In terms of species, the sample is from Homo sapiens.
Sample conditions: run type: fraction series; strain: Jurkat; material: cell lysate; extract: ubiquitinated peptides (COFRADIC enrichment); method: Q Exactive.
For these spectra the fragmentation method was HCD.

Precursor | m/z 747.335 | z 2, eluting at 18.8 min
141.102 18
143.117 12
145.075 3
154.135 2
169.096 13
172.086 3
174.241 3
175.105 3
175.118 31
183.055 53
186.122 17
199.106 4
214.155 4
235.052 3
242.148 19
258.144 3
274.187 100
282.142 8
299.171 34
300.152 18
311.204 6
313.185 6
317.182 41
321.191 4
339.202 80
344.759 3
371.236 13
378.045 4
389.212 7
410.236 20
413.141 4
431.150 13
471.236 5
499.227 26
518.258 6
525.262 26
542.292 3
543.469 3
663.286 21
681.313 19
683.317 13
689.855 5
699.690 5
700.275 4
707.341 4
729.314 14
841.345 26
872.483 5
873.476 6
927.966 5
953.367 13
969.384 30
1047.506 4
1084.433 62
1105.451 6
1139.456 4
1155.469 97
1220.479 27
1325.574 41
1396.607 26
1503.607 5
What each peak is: [(175.118, "y_1"), (274.187, "y_2"), (389.212, "y_3"), (518.258, "y_4"), (681.313, "y_5"), (841.345, "y_6"), (1084.433, "y_8"), (1155.469, "y_9"), (1325.574, "y_10"), (663.286, "y_10²⁺"), (1396.607, "y_11"), (169.096, "b_2"), (339.202, "b_3"), (410.236, "b_4"), (525.262, "b_5"), (1105.451, "b_9"), (1220.479, "b_10"), (321.191, "b_3-H2O"), (141.102, "a_2"), (311.204, "a_3"), (214.155, "AK(+42.01)-CO internal"), (242.148, "AK(+42.01) internal"), (313.185, "AK(+42.01)A internal"), (143.117, "immonium K(ac)")]
Ranked matches:
* PAK(+42.01)ADQC(+57.02)YEDVR - probable
* (+42.01)-PAKADQC(+57.02)YEDVR - outside chance
Modified residues: acetylation on K3 and carbamidomethylation on C7; Elemental formula: C62H96N18O23S; Matched intensity: 64%; Neutral mass: 1492.655 Da; Residues the ladder does not order: none